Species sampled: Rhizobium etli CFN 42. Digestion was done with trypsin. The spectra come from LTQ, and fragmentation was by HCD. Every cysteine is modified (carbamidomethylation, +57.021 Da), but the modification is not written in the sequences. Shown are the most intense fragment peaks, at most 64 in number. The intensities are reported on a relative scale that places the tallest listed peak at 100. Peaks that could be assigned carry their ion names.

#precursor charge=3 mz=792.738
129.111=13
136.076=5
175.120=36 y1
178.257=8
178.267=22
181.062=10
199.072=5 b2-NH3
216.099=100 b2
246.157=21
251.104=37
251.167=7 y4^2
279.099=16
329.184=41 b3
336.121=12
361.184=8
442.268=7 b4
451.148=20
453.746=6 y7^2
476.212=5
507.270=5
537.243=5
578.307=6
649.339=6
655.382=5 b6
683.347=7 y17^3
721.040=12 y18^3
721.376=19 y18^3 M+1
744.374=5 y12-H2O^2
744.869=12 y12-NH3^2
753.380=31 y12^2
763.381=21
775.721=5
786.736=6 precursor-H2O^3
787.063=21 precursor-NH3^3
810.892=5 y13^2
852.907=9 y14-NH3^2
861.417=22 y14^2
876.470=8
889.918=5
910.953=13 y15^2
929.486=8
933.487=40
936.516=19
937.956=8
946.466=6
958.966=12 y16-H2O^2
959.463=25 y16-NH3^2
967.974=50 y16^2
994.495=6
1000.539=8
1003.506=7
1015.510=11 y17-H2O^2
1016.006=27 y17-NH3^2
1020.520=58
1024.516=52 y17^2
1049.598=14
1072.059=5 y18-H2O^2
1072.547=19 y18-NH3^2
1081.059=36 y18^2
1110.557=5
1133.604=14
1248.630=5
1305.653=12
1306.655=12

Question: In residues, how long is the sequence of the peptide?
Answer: The peptide has 20 residues.

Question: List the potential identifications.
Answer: SQIINVTDQGREEFEELGRR (99%)